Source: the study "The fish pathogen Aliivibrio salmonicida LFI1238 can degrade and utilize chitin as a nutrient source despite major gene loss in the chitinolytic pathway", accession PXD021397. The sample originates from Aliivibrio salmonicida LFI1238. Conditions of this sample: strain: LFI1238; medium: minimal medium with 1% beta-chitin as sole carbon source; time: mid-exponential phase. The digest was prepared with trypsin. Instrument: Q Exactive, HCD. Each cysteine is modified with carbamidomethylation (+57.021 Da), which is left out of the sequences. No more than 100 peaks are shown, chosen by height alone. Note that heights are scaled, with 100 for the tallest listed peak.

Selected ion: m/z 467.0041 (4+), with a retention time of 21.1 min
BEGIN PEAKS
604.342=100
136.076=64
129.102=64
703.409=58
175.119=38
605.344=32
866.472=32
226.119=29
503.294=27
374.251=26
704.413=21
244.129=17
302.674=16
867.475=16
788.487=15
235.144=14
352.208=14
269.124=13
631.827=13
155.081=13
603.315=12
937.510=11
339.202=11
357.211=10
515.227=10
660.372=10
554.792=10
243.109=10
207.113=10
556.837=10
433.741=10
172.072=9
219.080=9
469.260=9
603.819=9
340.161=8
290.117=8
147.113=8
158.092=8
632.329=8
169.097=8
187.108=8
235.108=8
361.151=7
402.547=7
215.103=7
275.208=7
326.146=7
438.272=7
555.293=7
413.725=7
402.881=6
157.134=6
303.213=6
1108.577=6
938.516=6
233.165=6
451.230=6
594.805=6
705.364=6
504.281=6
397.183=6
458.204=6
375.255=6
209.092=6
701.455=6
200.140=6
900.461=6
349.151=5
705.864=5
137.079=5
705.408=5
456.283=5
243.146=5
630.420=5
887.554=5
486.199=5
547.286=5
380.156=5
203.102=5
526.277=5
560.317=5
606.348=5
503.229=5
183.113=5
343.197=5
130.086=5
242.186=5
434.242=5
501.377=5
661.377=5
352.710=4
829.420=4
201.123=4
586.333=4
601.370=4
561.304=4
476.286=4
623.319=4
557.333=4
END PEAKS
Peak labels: y1 = 175.119; y2 = 303.213; y3 = 374.251; y4 = 503.294; y5 = 604.342; y5²⁺ = 302.674; y6 = 703.409; y6²⁺ = 352.208; y6³⁺ = 235.144; y7 = 866.472; y7²⁺ = 433.741; y8 = 937.510; y8²⁺ = 469.260; y9²⁺ = 526.277; y10 = 1108.577; y10²⁺ = 554.792; y11²⁺ = 603.315; y11³⁺ = 402.547; y12²⁺ = 631.827; y13²⁺ = 705.364; b2 = 215.103; b3 = 343.197; b4 = 456.283; b6 = 660.372; y1-NH3 = 158.092; y4-H2O²⁺ = 243.146; y11-NH3²⁺ = 594.805; y12-NH3²⁺ = 623.319; b4-H2O = 438.272; a2 = 187.108; int(GP) = 155.081; int(GN) = 172.072; int(VT-H2O) = 183.113; int(AK) = 200.140; int(VT) = 201.123; int(AY-CO) = 207.113; int(AY) = 235.108; int(KI) = 242.186; int(GNA) = 243.109; int(DK) = 244.129; int(PGN) = 269.124; int(GPGN) = 326.146; int(PGNA) = 340.161; int(NAY) = 349.151; int(DKI) = 357.211; int(DKIF) = 504.281; Y immonium = 136.076; Y immonium 13C = 137.079; y6²⁺ 13C = 352.710; y3 13C = 375.255; y11³⁺ 13C = 402.881; y7²⁺ 13C = 434.242; y10²⁺ 13C = 555.293; y11²⁺ 13C = 603.819; y5 13C = 605.344; y5 13C2 = 606.348; y12²⁺ 13C = 632.329; b6 13C = 661.377; y6 13C = 704.413; y13²⁺ 13C = 705.864; y7 13C = 867.475; y8 13C = 938.516
Shortlist:
- VDKIFGPGNAYVTEAKR - confident
Modified residues: none; Calculated monoisotopic mass: 1863.9843 Da; Mass error: +1.6 ppm; Bond coverage: 15 of 16; Protein match: Histidinol dehydrogenase (hisD, B6EJ88); Measured neutral mass: 1863.987 Da; Order not fixed by the main ion series: V1-D2
Probably co-isolated: M[Oxidation]AAPQVSAEILKK (3+), giving y1 = 147.113; b2 = 219.080; y2 = 275.208; b3 = 290.117; y4 = 501.377; b5 = 515.227; y5 = 630.420; y6 = 701.455; y7 = 788.487; y8 = 887.554